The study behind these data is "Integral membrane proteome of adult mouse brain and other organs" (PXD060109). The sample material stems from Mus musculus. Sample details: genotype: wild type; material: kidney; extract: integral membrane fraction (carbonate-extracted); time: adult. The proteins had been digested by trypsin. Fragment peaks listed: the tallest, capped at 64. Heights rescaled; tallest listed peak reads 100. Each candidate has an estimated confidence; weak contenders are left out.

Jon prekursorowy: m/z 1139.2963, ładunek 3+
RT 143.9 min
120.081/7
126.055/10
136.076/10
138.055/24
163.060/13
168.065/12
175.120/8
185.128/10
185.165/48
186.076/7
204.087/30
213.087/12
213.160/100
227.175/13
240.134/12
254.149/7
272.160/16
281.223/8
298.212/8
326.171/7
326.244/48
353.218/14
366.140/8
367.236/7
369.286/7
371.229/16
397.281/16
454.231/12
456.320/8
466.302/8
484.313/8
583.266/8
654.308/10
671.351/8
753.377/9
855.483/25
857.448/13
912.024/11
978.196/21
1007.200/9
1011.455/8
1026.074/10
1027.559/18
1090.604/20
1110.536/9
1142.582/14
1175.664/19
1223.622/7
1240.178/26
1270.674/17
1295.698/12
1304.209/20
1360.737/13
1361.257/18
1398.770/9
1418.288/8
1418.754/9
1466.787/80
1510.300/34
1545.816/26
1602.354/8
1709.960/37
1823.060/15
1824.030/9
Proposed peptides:
1) VLLASPDLQEAVEEVLPTLKKDAVSVFYVSR [0.99]
Molecular formula: C156H255N37O48
Bonds covered: 19 of 30
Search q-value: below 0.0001
Protein: Long-chain fatty acid transport protein 2 (Slc27a2, O35488)
Residues: 154-184
Protein's organism: Mus musculus
Annotated peaks: 175.120 = y1+; 671.351 = y5+; 857.448 = y7+; 1027.559 = y9+; 1142.582 = y10+; 1270.674 = y11+; 1398.770 = y12+; 1709.960 = y15+; 855.483 = y15++; 1823.060 = y16+; 912.024 = y16++; 1026.074 = y18++; 1090.604 = y19++; 1175.664 = y21++; 1240.178 = y22++; 1304.209 = y23++; 1360.737 = y24++; 1466.787 = y26++; 1510.300 = y27++; 1545.816 = y28++; 1602.354 = y29++; 213.160 = b2+; 326.244 = b3+; 397.281 = b4+; 484.313 = b5+; 1295.698 = y23-NH3++; 466.302 = b5-H2O+; 185.165 = a2+; 369.286 = a4+; 456.320 = a5+; 185.128 = internal-LA; 213.087 = internal-PD; 227.175 = internal-LL; 254.149 = internal-LAS-H2O; 272.160 = internal-LAS; 298.212 = internal-LLA; 326.171 = internal-PDL; 454.231 = internal-PDLQ; 654.308 = internal-PDLQEA; 120.081 = Imm-F; 136.076 = Imm-Y